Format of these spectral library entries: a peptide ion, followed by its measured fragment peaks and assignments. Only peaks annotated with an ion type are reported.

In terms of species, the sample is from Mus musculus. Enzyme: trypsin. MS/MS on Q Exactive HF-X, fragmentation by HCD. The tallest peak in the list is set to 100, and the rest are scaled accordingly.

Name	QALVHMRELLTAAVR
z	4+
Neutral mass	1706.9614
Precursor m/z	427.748
m/z;Abund;label
145.097;11;internal-TA-CO
155.081;10;internal-TA-H2O
158.092;11;y1-NH3+
173.092;7;internal-TA
175.119;47;y1+
182.093;11;b2-H2O+
257.161;13;y2-NH3+
274.187;35;y2+
296.160;7;b3-NH3+
345.226;95;y3+
410.217;10;b7-NH3++
416.261;100;y4+
432.910;9;y11+++
474.248;27;b8-H2O++
474.741;63;b8-NH3++
483.253;9;b8++
517.305;86;y5+
530.789;38;b9-H2O++
531.284;59;b9-NH3++
580.336;20;y10++
587.330;13;b10-H2O++
587.827;15;b10-NH3++
638.348;7;b11-NH3++
640.349;7;y11-NH3++
648.862;36;y11++
698.397;11;y12++
948.473;13;b8-NH3+
1061.560;10;b9-NH3+
Posterior probability: 99%